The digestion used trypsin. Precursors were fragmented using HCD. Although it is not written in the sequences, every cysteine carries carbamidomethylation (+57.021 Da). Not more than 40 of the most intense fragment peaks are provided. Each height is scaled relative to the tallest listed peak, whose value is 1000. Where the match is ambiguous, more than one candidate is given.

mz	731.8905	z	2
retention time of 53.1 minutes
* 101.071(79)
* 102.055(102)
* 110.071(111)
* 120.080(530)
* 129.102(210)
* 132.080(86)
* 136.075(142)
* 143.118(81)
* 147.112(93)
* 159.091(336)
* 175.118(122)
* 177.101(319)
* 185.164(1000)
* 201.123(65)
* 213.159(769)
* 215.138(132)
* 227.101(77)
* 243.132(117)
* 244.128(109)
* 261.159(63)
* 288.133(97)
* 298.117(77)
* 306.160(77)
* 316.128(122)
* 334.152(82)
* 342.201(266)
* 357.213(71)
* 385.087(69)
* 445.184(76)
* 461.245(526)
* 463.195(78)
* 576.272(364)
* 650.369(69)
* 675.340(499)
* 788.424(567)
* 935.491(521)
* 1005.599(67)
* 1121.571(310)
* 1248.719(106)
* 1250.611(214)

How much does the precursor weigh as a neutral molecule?
(m/z − 1.00728) × 2 = 1461.766 Da.

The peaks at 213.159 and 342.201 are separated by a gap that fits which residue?
Between the peaks lies a gap of 129.042, matching glutamate (E), for which the residue mass is 129.043.

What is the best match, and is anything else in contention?
1) VLEWFLVDGTGAR: 99%

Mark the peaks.
immonium E	102.055
immonium F	120.080
immonium W	159.091
y1	175.118
a2	185.164
b2	213.159
internal LE-28	215.138
internal LE	243.132
internal FL	261.159
internal EW-28	288.133
internal EW-18	298.117
internal WF-28	306.160
internal EW	316.128
internal WF	334.152
b3	342.201
internal EWF-18	445.184
y5	461.245
internal EWF	463.195
y6	576.272
b6	788.424
y9	935.491
y10	1121.571
y11	1250.611

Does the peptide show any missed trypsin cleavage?
Missed cleavages: none.

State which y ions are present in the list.
y1, y5, y6, y9, y10 and y11.